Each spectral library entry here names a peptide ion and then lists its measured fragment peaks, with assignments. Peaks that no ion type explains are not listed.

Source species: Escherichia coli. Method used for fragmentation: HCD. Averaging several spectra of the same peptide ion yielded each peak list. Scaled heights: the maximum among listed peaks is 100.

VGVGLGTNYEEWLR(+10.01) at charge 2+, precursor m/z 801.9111
102.055 -- 10.3 imm. E,
129.102 -- 63.2 a2,
136.076 -- 31.2 imm. Y,
157.097 -- 73.3 b2,
159.076 -- 10.8 int. GT,
159.091 -- 44.8 imm. W,
185.127 -- 91.8 y1,
214.118 -- 62.0 int. GVG,
228.134 -- 15.5 int. GLG,
250.118 -- 7.4 int. NY-CO,
278.113 -- 8.3 int. NY,
285.191 -- 11.6 a4,
293.112 -- 9.4 int. YE,
298.211 -- 20.8 y2,
313.186 -- 17.5 b4,
484.289 -- 52.3 y3,
595.317 -- 10.1 y4-H2O,
613.332 -- 49.8 y4,
742.375 -- 40.4 y5,
905.436 -- 42.7 y6,
1002.453 -- 14.8 y7-NH3,
1019.480 -- 30.7 y7,
1120.529 -- 29.6 y8,
1159.536 -- 19.0 y9-H2O,
1177.550 -- 100.0 y9,
1290.630 -- 12.3 y10,
1291.628 -- 15.8 y10 iso1,
1347.656 -- 30.3 y11,
1348.657 -- 44.3 y11 iso1
Match probability: 99%

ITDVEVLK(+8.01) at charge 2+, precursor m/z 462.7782
102.055 -- 30.6 imm. E,
137.116 -- 96.9 y1-H2O,
155.127 -- 100.0 y1,
187.144 -- 71.2 a2,
197.128 -- 13.5 b2-H2O,
215.138 -- 23.1 b2,
250.200 -- 14.1 y2-H2O,
268.210 -- 80.3 y2,
330.164 -- 12.5 b3,
367.278 -- 43.0 y3,
496.321 -- 24.7 y4,
595.388 -- 21.8 y5,
710.417 -- 23.5 y6,
811.465 -- 27.7 y7
Match probability: 99%

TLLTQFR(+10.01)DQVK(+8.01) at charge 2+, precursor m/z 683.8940
101.071 -- 17.6 imm. Q,
120.081 -- 18.1 imm. F,
137.116 -- 25.5 y1-H2O,
155.127 -- 13.6 y1,
187.144 -- 100.0 a2,
197.128 -- 6.3 b2-H2O,
215.139 -- 39.4 b2,
230.113 -- 4.7 int. TQ,
244.093 -- 2.5 int. DQ,
254.195 -- 3.5 y2,
328.223 -- 2.8 b3,
663.386 -- 2.3 y5,
810.456 -- 5.2 y6,
920.499 -- 2.6 y7-H2O,
921.490 -- 2.8 y7-NH3,
938.511 -- 7.1 y7,
985.532 -- 3.6 b8,
1039.563 -- 20.5 y8,
1152.649 -- 14.9 y9
Match probability: 99%

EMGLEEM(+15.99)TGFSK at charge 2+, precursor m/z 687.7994
120.081 -- 45.4 imm. F,
129.103 -- 100.0 y1-H2O,
130.086 -- 25.2 y1-NH3,
147.113 -- 38.0 y1,
233.096 -- 32.7 a2,
234.145 -- 23.8 y2,
243.080 -- 36.4 b2-H2O,
300.100 -- 12.5 b3-H2O,
318.113 -- 15.0 b3,
413.187 -- 9.9 b4-H2O,
438.232 -- 21.9 y4,
539.285 -- 21.6 y5,
751.367 -- 14.8 y7-CH4SO,
815.367 -- 10.8 y7,
880.409 -- 21.0 y8-CH4SO,
944.404 -- 20.6 y8,
1050.514 -- 16.8 y10-CH4SO,
1051.503 -- 11.2 y10-CH4SO iso1,
1114.517 -- 12.0 y10
Match probability: 99%

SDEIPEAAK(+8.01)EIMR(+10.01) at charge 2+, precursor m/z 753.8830
102.055 -- 55.9 imm. E,
175.071 -- 31.7 a2,
185.127 -- 44.2 y1,
203.066 -- 100.0 b2,
332.108 -- 59.7 b3,
836.476 -- 35.7 y7,
965.521 -- 19.8 y8,
1062.571 -- 97.5 y9
Match probability: 99%